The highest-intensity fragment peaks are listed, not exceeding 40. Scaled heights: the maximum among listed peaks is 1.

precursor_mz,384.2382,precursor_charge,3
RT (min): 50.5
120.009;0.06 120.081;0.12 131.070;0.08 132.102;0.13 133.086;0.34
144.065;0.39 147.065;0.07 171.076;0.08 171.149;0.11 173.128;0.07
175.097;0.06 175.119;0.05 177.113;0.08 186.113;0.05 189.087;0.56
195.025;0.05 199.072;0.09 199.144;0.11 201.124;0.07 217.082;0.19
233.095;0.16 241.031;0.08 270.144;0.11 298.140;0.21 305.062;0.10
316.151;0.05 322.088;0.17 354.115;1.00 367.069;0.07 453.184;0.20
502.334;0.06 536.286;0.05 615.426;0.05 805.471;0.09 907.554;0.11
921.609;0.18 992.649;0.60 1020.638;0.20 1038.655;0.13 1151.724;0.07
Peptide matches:
1. KPYFLRLTL (prob. 90%)
PTMs: none
Elemental formula: C57H91N13O12
Calculated mass: 1149.6910 Da
Precursor mass error: +1.5 ppm
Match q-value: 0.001
Peaks accounted for:
ion	m/z
imm(F)	120.081
y1	132.102
y4	502.334
b4	536.286
b6	805.471

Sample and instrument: Sample species: Homo sapiens. Experimental condition: strain: C1R.B*07:02; material: B-lymphoblastoid cells; genotype: transfected with HLA-B*07:02; treatment: uninfected; extract: HLA class I peptides immunopurified with W6/32 antibody; fraction: pool 5. No protease was added before measurement. For these measurements the instrument was Q Exactive.